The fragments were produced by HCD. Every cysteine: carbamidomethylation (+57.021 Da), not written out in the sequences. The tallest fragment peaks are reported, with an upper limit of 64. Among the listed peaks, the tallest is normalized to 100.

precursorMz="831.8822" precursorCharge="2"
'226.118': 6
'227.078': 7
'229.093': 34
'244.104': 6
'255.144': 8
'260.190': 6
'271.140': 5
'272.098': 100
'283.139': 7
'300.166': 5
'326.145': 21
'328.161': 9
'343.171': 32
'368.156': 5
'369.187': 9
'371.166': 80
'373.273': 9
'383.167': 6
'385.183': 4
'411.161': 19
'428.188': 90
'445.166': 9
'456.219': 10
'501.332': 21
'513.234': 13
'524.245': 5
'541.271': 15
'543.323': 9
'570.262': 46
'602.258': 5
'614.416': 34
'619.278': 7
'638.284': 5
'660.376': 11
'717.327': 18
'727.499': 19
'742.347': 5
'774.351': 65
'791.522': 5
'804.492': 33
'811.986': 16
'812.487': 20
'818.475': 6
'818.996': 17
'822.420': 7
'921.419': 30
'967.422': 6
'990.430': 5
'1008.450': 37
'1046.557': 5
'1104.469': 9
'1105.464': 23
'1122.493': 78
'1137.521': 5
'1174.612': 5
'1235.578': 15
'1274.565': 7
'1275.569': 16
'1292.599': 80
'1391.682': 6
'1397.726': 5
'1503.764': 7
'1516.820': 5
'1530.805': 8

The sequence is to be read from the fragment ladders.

Precursor: m/z 831.8822; charge: 2+; neutral mass: 1661.750 Da.

y ions, from the C-terminus, starting at water plus a proton (19.018):
y2 255.144: +236.126 = tentatively H + V, order unknown
y3 369.187: +114.043 = N
y4 456.219: +87.032 = S
y ion 570.262: +114.043 = possibly N, or G + G
y ion 717.327: +147.065 = F
y ion 774.351: +57.024 = G
y ion 921.419: +147.068 = F
y ion 1008.450: +87.031 = S
y ion 1122.493: +114.043 = N
y ion 1235.578: +113.085 = L/I
y ion 1292.599: +57.021 = G
Gap between the last y ion and the whole peptide (MH+): 370.16 = unidentified residues

The b ions, taken from the N-terminus, build up from a proton (1.007):
b ion 272.098: +271.091 = unidentified residues
b ion 371.166: +99.068 = V
b ion 428.188: +57.022 = G
b ion 541.271: +113.083 = L/I
b ion 742.347: +201.076 = tentatively N + S, order unknown

These singly charged ions give only part of the sequence: {271.091}VGLNSFGF{114.043}SN{236.126}. Read L as L or I.

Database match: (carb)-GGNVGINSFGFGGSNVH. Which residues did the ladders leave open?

271.091: (carb)-GGN, 271.092 by calculation
114.043: GG, 114.043 by calculation
236.126: VH, 236.127 by calculation
The whole peptide comes to 1661.755 Da, against 1661.750 measured.

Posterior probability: 99%
Marked peaks:
244.104 a3
255.144 y2
271.140 GNV internal
272.098 b3
328.161 GNVG internal
343.171 a4
369.187 y3
371.166 b4
411.161 b5-NH3
428.188 b5
456.219 y4
524.245 b6-NH3
541.271 b6
570.262 y6
638.284 b7-NH3
717.327 y7
742.347 b8
774.351 y8
921.419 y9
1008.450 y10
1105.464 y11-NH3
1122.493 y11
1235.578 y12
1275.569 y13-NH3
1292.599 y13